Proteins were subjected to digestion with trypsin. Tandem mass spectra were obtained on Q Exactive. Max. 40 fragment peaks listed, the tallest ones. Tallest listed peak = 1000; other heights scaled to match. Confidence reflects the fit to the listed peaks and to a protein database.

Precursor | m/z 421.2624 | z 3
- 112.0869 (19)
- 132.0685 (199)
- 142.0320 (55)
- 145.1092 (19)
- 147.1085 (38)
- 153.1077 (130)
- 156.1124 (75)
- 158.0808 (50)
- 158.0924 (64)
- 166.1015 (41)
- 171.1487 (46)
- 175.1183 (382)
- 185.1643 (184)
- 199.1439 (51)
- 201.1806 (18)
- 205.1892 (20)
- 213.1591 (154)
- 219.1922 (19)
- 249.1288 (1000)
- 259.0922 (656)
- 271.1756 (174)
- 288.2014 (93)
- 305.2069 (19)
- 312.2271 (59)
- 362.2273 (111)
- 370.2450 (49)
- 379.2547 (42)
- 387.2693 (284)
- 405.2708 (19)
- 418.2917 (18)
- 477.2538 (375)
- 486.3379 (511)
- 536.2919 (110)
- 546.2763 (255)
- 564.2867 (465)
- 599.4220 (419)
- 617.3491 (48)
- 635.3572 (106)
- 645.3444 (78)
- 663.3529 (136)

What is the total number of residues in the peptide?
Residues: 9.

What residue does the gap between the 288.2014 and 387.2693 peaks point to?
For a gap of 99.0679, the match is valine (V), with residue mass 99.0684.

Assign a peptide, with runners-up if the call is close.
(itraq8)-GDSVIVVLR
Probability: 0.99

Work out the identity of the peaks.
imm. R-NH3 112.0869
y1-NH3+ 158.0924
int VV-CO 171.1487
y1+ 175.1183
int VI-CO 185.1643
int VV 199.1439
int VI 213.1591
y2-NH3+ 271.1756
y2+ 288.2014
int VIV 312.2271
b1+ 362.2273
y3-NH3+ 370.2450
y3+ 387.2693
b2+ 477.2538
y4+ 486.3379
a3+ 536.2919
b3-H2O+ 546.2763
b3+ 564.2867
y5+ 599.4220
b4-H2O+ 645.3444
b4+ 663.3529

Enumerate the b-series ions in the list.
b1, b2, b3 and b4.

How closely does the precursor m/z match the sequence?
That is an error of -4.3 ppm, since the calculated m/z is 421.2642.